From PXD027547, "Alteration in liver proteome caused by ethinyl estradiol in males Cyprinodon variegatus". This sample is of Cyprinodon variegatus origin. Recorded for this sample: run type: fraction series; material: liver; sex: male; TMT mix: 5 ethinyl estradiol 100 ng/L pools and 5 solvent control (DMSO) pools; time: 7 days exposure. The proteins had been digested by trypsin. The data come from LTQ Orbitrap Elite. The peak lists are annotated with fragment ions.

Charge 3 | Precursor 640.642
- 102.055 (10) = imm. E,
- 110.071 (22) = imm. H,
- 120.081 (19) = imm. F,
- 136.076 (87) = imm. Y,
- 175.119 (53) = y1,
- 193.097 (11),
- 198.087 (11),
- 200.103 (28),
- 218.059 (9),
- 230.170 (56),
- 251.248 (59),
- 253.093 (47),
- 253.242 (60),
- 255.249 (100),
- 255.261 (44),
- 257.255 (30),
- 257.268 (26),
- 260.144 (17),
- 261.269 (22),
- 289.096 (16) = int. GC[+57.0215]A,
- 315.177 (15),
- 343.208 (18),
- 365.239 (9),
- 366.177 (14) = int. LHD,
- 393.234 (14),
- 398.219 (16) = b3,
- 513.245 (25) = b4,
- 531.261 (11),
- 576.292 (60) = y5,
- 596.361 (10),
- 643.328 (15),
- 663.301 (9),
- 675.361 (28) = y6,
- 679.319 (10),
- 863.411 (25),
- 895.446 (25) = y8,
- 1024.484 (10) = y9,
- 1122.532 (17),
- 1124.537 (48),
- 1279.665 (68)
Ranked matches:
  FLHDPNATEGYVGC[+57.0215]ALR - high, 90%
Mods: carbamidomethylation on C14
Calculated monoisotopic mass: 1918.8996 Da
Explained intensity: 33%
Bonds covered: 7 of 16
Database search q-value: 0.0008
Source protein: Methanethiol oxidase (A0A3Q2CXJ8)
Position in protein: 255-271
Neutral mass: 1918.904 Da